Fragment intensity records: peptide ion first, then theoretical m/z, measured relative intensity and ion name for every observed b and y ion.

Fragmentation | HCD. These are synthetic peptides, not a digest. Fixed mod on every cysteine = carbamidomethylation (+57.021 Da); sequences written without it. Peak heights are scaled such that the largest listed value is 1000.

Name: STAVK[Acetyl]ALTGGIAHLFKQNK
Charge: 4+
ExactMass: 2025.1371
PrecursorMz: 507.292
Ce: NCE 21
peaks:
  - [834.483, 50, "y15^2"]
  - [749.430, 140, "y14^2"]
  - [713.912, 130, "y13^2"]
  - [713.419, 60, "b7"]
  - [664.378, 10, "y5"]
  - [657.370, 1000, "y12^2"]
  - [647.042, 20, "y18^3"]
  - [613.360, 510, "y17^3"]
  - [606.846, 830, "y11^2"]
  - [600.335, 290, "b6"]
  - [589.681, 100, "y16^3"]
  - [578.335, 150, "y10^2"]
  - [556.658, 140, "y15^3"]
  - [549.825, 20, "y9^2"]
  - [529.298, 60, "b5"]
  - [493.283, 50, "y8^2"]
  - [476.277, 50, "y13^3"]
  - [438.582, 230, "y12^3"]
  - [407.737, 80, "b8^2"]
  - [404.900, 60, "y11^3"]
  - [359.193, 20, "b4"]
  - [357.213, 50, "b7^2"]
  - [300.671, 70, "b6^2"]
  - [265.153, 40, "b5^2"]
  - [260.124, 20, "b3"]
  - [189.087, 180, "b2"]

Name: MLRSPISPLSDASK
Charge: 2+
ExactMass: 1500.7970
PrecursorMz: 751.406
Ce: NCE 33
peaks:
  - [1355.699, 250, "b13"]
  - [1268.667, 310, "b12"]
  - [1257.680, 30, "y12"]
  - [1197.630, 1000, "b11"]
  - [1101.579, 130, "y11"]
  - [1082.603, 140, "b10"]
  - [1014.547, 140, "y10"]
  - [995.571, 350, "b9"]
  - [917.494, 20, "y9"]
  - [882.487, 20, "b8"]
  - [804.410, 300, "y8"]
  - [785.434, 950, "b7"]
  - [717.378, 490, "y7"]
  - [698.402, 520, "b6"]
  - [685.886, 50, "y13^2"]
  - [678.353, 30, "b13^2"]
  - [634.837, 90, "b12^2"]
  - [629.344, 60, "y12^2"]
  - [620.325, 60, "y6"]
  - [599.318, 160, "b11^2"]
  - [585.318, 20, "b5"]
  - [541.805, 80, "b10^2"]
  - [507.777, 10, "y10^2"]
  - [507.241, 430, "y5"]
  - [498.289, 80, "b9^2"]
  - [488.265, 180, "b4"]
  - [441.747, 360, "b8^2"]
  - [420.209, 290, "y4"]
  - [401.233, 330, "b3"]
  - [393.221, 50, "b7^2"]
  - [359.193, 20, "y7^2"]
  - [305.182, 720, "y3"]
  - [245.132, 80, "b2"]
  - [234.145, 970, "y2"]
  - [147.113, 530, "y1"]

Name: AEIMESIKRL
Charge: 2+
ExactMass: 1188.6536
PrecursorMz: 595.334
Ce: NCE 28
peaks:
  - [989.581, 440, "y8"]
  - [876.497, 1000, "y7"]
  - [745.457, 650, "y6"]
  - [616.414, 430, "y5"]
  - [559.816, 180, "y9^2"]
  - [529.787, 110, "b9^2"]
  - [529.382, 70, "y4"]
  - [495.294, 700, "y8^2"]
  - [445.212, 40, "b4"]
  - [438.752, 350, "y7^2"]
  - [416.298, 100, "y3"]
  - [373.232, 60, "y6^2"]
  - [314.171, 400, "b3"]
  - [288.203, 80, "y2"]
  - [201.087, 550, "b2"]
  - [132.102, 30, "y1"]

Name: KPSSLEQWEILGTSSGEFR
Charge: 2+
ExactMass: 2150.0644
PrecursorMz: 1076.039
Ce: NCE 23
peaks:
  - [1925.924, 286, "y17"]
  - [1829.892, 286, "b17"]
  - [1638.776, 286, "y14"]
  - [1509.733, 500, "y13"]
  - [1469.763, 143, "b13"]
  - [1381.675, 428, "y12"]
  - [1311.694, 857, "b11"]
  - [1198.610, 428, "b10"]
  - [1195.595, 500, "y11"]
  - [1085.526, 500, "b9"]
  - [1066.553, 428, "y10"]
  - [1011.992, 857, "y18^2"]
  - [956.484, 357, "b8"]
  - [953.469, 571, "y9"]
  - [840.385, 1000, "y8"]
  - [783.363, 214, "y7"]
  - [770.404, 357, "b7"]
  - [682.315, 286, "y6"]
  - [642.346, 357, "b6"]
  - [595.283, 143, "y5"]
  - [513.303, 143, "b5"]
  - [322.187, 571, "y2"]
  - [226.155, 500, "b2"]

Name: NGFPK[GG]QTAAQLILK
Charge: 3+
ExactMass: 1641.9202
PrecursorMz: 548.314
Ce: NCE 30
peaks:
  - [985.604, 90, "y9"]
  - [857.545, 200, "y8"]
  - [764.946, 30, "y13^2"]
  - [756.498, 180, "y7"]
  - [736.435, 70, "y12^2"]
  - [685.461, 310, "y6"]
  - [662.901, 1000, "y11^2"]
  - [614.424, 80, "y5"]
  - [486.365, 80, "y4"]
  - [429.276, 10, "y8^2"]
  - [373.281, 60, "y3"]
  - [319.140, 430, "b3"]
  - [260.197, 140, "y2"]
  - [172.072, 250, "b2"]
  - [147.113, 120, "y1"]

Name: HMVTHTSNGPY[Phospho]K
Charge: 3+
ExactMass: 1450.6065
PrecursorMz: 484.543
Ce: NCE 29
peaks:
  - [846.339, 600, "y7"]
  - [745.292, 970, "y6"]
  - [658.260, 750, "y5"]
  - [657.781, 620, "y11^2"]
  - [606.282, 130, "b5"]
  - [592.261, 410, "y10^2"]
  - [544.217, 730, "y4"]
  - [542.727, 160, "y9^2"]
  - [492.203, 340, "y8^2"]
  - [487.195, 220, "y3"]
  - [469.223, 210, "b4"]
  - [397.684, 200, "b7^2"]
  - [390.142, 110, "y2"]
  - [368.175, 100, "b3"]
  - [354.168, 600, "b6^2"]
  - [303.644, 1000, "b5^2"]
  - [269.107, 600, "b2"]

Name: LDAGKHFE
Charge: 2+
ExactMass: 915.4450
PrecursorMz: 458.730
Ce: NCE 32
peaks:
  - [803.368, 1000, "y7"]
  - [688.341, 760, "y6"]
  - [617.304, 430, "y5"]
  - [432.188, 790, "y3"]
  - [402.188, 450, "y7^2"]
  - [344.674, 580, "y6^2"]
  - [295.129, 270, "y2"]
  - [229.118, 850, "b2"]
  - [148.060, 650, "y1"]

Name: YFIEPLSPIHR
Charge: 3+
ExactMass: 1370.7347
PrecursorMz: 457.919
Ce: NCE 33
peaks:
  - [948.526, 80, "y8"]
  - [819.484, 510, "y7"]
  - [763.403, 10, "b6"]
  - [722.431, 200, "y6"]
  - [650.318, 50, "b5"]
  - [609.347, 810, "y5"]
  - [553.266, 110, "b4"]
  - [522.315, 1000, "y4"]
  - [425.262, 170, "y3"]
  - [424.223, 100, "b3"]
  - [410.245, 430, "y7^2"]
  - [361.719, 20, "y6^2"]
  - [312.178, 260, "y2"]
  - [311.139, 420, "b2"]
  - [305.177, 160, "y5^2"]
  - [261.661, 310, "y4^2"]
  - [175.119, 270, "y1"]
  - [156.593, 10, "y2^2"]

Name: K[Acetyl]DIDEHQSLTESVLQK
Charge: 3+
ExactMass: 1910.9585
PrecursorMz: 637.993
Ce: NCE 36
peaks:
  - [1132.621, 150, "y10"]
  - [1108.527, 80, "b9"]
  - [1004.562, 270, "y9"]
  - [995.443, 130, "b8"]
  - [917.530, 180, "y8"]
  - [908.411, 60, "b7"]
  - [871.434, 180, "y15^2"]
  - [804.446, 460, "y7"]
  - [780.352, 220, "b6"]
  - [757.378, 60, "y13^2"]
  - [703.398, 220, "y6"]
  - [643.293, 70, "b5"]
  - [605.291, 50, "b10^2"]
  - [574.356, 340, "y5"]
  - [514.251, 180, "b4"]
  - [498.225, 210, "b8^2"]
  - [487.324, 130, "y4"]
  - [454.709, 170, "b7^2"]
  - [390.680, 60, "b6^2"]
  - [388.255, 520, "y3"]
  - [286.140, 1000, "b2"]
  - [275.171, 370, "y2"]
  - [147.113, 410, "y1"]

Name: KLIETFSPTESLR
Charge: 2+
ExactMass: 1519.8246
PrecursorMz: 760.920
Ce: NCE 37
peaks:
  - [1392.737, 323, "y12"]
  - [1279.653, 912, "y11"]
  - [1166.569, 1000, "y10"]
  - [1037.526, 926, "y9"]
  - [936.479, 647, "y8"]
  - [819.461, 29, "b7"]
  - [789.410, 662, "y7"]
  - [702.378, 617, "y6"]
  - [605.325, 44, "y5"]
  - [585.361, 44, "b5"]
  - [504.278, 44, "y4"]
  - [484.313, 59, "b4"]
  - [375.235, 309, "y3"]
  - [355.270, 206, "b3"]
  - [351.693, 29, "y6^2"]
  - [288.203, 118, "y2"]
  - [242.186, 191, "b2"]
  - [175.119, 397, "y1"]

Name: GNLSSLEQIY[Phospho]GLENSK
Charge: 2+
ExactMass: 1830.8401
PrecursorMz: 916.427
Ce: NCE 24
peaks:
  - [1598.710, 30, "b14"]
  - [1547.699, 200, "y13"]
  - [1484.667, 70, "b13"]
  - [1460.667, 350, "y12"]
  - [1373.635, 280, "y11"]
  - [1355.624, 80, "b12"]
  - [1260.551, 600, "y10"]
  - [1242.540, 280, "b11"]
  - [1185.519, 160, "b10"]
  - [1131.508, 240, "y9"]
  - [1003.450, 520, "y8"]
  - [942.489, 240, "b9"]
  - [890.366, 1000, "y7"]
  - [887.917, 10, "y15^2"]
  - [830.895, 330, "y14^2"]
  - [829.405, 160, "b8"]
  - [774.353, 260, "y13^2"]
  - [730.837, 60, "y12^2"]
  - [701.346, 180, "b7"]
  - [687.321, 40, "y11^2"]
  - [647.336, 570, "y6"]
  - [630.779, 30, "y10^2"]
  - [590.314, 50, "y5"]
  - [572.304, 200, "b6"]
  - [566.258, 20, "y9^2"]
  - [502.228, 10, "y8^2"]
  - [477.230, 300, "y4"]
  - [459.220, 130, "b5"]
  - [372.188, 220, "b4"]
  - [348.188, 250, "y3"]
  - [285.156, 240, "b3"]
  - [234.145, 120, "y2"]
  - [172.072, 240, "b2"]
  - [147.113, 50, "y1"]

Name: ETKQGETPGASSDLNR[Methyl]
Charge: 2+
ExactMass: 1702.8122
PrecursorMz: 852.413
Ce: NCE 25
peaks:
  - [1345.634, 270, "y13"]
  - [1288.565, 60, "b13"]
  - [1217.576, 400, "y12"]
  - [1031.512, 350, "y10"]
  - [930.464, 1000, "y9"]
  - [787.892, 310, "y15^2"]
  - [774.363, 260, "b7"]
  - [737.368, 360, "y14^2"]
  - [705.353, 50, "y6"]
  - [673.315, 140, "b6"]
  - [544.273, 60, "b5"]
  - [487.251, 200, "b4"]
  - [416.262, 160, "y3"]
  - [359.193, 70, "b3"]

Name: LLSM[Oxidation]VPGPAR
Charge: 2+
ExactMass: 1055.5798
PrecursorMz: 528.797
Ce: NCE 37
peaks:
  - [943.503, 20, "y9"]
  - [830.419, 210, "y8"]
  - [743.387, 50, "y7"]
  - [596.352, 170, "y6"]
  - [497.283, 1000, "y5"]
  - [461.243, 20, "b4"]
  - [400.230, 50, "y4"]
  - [343.209, 20, "y3"]
  - [314.207, 40, "b3"]
  - [249.145, 20, "y5^2"]
  - [227.175, 100, "b2"]
  - [175.119, 50, "y1"]

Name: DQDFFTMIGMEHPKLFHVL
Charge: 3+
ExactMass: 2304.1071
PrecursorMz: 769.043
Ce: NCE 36
peaks:
  - [1420.777, 20, "y12"]
  - [1307.693, 140, "y11"]
  - [1250.671, 20, "y10"]
  - [1119.631, 40, "y9"]
  - [1031.518, 30, "y17^2"]
  - [990.588, 90, "y8"]
  - [974.005, 20, "y16^2"]
  - [900.470, 80, "y15^2"]
  - [853.529, 300, "y7"]
  - [826.936, 110, "y14^2"]
  - [776.412, 90, "y13^2"]
  - [756.477, 30, "y6"]
  - [710.892, 150, "y12^2"]
  - [654.350, 160, "y11^2"]
  - [628.382, 40, "y5"]
  - [625.839, 20, "y10^2"]
  - [515.298, 60, "y4"]
  - [506.188, 80, "b4"]
  - [495.798, 30, "y8^2"]
  - [427.268, 20, "y7^2"]
  - [368.229, 220, "y3"]
  - [359.120, 1000, "b3"]
  - [244.093, 830, "b2"]
  - [231.170, 100, "y2"]
  - [132.102, 40, "y1"]